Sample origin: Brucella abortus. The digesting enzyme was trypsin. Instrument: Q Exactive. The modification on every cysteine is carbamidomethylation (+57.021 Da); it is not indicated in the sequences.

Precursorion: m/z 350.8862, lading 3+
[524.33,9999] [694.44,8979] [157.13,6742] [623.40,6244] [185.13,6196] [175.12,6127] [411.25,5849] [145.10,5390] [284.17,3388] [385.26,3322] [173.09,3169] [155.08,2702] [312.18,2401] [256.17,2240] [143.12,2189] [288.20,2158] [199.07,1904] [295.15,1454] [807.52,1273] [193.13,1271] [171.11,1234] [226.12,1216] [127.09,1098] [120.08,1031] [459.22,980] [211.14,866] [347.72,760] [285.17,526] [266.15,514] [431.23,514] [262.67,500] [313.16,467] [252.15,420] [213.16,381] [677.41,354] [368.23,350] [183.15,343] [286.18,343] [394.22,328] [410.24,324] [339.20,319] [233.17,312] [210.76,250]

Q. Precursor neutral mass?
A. 1049.637 Da, which is the difference m/z − 1.00728 multiplied by 3.

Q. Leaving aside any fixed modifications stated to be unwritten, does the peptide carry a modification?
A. Nope.

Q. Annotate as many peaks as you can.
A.
y1	175.12
y2	312.18
y3	411.25
y4	524.33
y4++	262.67
y5	623.40
y6	694.44
y6++	347.72
y7	807.52
b2	173.09
y2-NH3	295.15
y3-NH3	394.22
y6-NH3	677.41
b2-H2O	155.08
b3-H2O	226.12
b4-H2O	339.20
b5-H2O	410.24
a2	145.10
internal-AV-CO	143.12
internal-AV	171.11
internal-VL	213.16
internal-ALA	256.17
internal-TAL	286.18

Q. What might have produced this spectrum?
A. ATALAVLVHR [0.99]

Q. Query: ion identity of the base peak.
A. That peak, m/z 524.33, is y4: the last 4 residues (LVHR), charge 1+.

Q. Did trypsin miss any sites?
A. Zero.

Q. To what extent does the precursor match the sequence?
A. The calculated value is m/z 350.8855, and the resulting error is +2.1 ppm.

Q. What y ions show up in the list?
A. y1, y2, y3, y4, y5, y6 and y7.